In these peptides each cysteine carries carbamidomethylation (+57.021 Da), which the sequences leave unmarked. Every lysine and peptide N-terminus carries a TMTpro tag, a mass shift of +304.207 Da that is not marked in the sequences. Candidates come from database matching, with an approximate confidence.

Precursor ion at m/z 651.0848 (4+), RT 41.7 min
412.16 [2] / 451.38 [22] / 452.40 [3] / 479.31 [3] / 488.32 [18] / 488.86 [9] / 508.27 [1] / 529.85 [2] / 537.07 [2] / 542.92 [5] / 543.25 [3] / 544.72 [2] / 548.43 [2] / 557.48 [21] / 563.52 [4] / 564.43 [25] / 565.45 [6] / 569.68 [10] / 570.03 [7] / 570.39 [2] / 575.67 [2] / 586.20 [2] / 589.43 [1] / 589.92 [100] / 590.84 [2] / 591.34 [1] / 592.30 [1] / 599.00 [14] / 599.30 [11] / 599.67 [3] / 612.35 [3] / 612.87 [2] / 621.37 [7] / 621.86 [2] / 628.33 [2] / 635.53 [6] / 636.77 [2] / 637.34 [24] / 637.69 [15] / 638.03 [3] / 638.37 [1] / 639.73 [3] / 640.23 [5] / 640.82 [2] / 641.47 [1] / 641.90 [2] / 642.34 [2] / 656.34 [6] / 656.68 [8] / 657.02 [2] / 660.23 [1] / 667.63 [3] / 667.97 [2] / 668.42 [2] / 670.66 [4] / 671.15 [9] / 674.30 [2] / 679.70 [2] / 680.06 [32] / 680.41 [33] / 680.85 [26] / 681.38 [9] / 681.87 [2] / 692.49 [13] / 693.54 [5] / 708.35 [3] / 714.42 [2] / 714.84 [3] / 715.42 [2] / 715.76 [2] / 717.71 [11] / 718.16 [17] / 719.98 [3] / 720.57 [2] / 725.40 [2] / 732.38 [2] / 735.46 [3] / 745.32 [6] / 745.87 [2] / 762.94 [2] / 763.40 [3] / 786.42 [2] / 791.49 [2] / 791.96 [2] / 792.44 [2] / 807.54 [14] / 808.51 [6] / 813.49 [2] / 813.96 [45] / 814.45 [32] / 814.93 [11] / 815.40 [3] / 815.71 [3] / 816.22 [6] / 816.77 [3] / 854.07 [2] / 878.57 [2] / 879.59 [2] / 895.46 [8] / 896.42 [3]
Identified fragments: 451.38 y1 +K, 564.43 y2 +L, 635.53 y3 +A, 692.49 y4 +G, 807.54 y5 +D, 488.32 y7^2 +PA, 895.46 b5, 813.96 b11^2, 599.00 b13^3 +PA, 637.34 b14^3 +D, 680.06 b16^3 +GA, 717.71 b17^3 +L, 452.40 y1 isotope, 565.45 y2 isotope, 693.54 y4 isotope, 808.51 y5 isotope, 896.42 b5 isotope
ID: TECAEPPRDEHPADGALK
Assignment confidence: high
Elemental formula: C98[13C]14H179N27[15N]4O37S | Precursor error: -1.9 ppm | Bond coverage: 7 of 17 | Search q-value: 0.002

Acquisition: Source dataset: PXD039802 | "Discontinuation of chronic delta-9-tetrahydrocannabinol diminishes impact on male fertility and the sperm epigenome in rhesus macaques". Sample species: Macaca mulatta. Sample conditions: run type: fraction series; material: seminal fluid; mixed conditions: pre-THC, moderate THC, heavy THC and post-discontinuation samples plus pooled reference. The proteins had been digested by trypsin. Acquisition instrument: Orbitrap Fusion. The fragment scans are low resolution (about ±0.5 m/z).